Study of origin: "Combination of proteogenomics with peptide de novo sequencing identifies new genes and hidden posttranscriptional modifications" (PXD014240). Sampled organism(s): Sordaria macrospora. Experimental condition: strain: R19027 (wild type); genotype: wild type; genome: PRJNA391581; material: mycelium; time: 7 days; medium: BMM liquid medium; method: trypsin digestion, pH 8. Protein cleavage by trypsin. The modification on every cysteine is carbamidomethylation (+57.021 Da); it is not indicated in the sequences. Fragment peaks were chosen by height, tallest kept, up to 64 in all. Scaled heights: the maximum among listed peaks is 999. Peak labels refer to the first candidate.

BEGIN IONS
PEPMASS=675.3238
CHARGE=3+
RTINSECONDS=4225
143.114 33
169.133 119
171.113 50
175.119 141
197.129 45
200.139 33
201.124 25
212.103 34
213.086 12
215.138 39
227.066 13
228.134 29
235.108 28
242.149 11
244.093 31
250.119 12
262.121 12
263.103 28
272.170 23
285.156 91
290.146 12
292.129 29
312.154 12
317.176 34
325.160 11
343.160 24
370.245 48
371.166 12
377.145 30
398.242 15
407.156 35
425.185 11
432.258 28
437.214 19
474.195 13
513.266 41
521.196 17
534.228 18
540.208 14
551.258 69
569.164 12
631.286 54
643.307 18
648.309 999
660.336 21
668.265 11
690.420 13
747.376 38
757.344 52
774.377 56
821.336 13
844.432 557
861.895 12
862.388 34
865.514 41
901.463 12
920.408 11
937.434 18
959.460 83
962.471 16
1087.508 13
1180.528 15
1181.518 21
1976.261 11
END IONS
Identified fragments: internal PV-CO = 169.133, b2 = 171.113, y1 = 175.119, internal PV = 197.129, internal NI-CO = 200.139, internal PN = 212.103, internal DP = 213.086, internal NI = 228.134, internal DF-CO = 235.108, internal QD = 244.093, internal FN = 262.121, internal DF = 263.103, b3 = 285.156, y2 = 290.146, internal YQ = 292.129, internal DPV = 312.154, internal NID = 343.160, a4 = 370.245, internal DFN = 377.145, b4 = 398.242, internal YQD = 407.156, internal FNY = 425.185, y3 = 437.214, internal PNFD = 474.195, b5 = 513.266, internal NYQD = 521.196, y4-NH3 = 534.228, internal DFNY = 540.208, y4 = 551.258, y5-NH3 = 631.286, b6-NH3 = 643.307, y5 = 648.309, b6 = 660.336, y6 = 747.376, b7-NH3 = 757.344, b7 = 774.377, y7 = 844.432, y14-NH3++ = 861.895, b8-NH3 = 920.408, b8 = 937.434, y8 = 959.460, y9 = 1087.508, b10 = 1180.528
Peptide candidates:
  VANIDFNYQDPVPNFDR, 99%
PTMs: none | Formula: C91H130N24O29 | Calculated monoisotopic mass: 2022.9436 Da | Mass error: +3.0 ppm | Taxon: Sordaria macrospora | Neutral mass: 2022.950 Da | Stretches of unproven order: V1-A2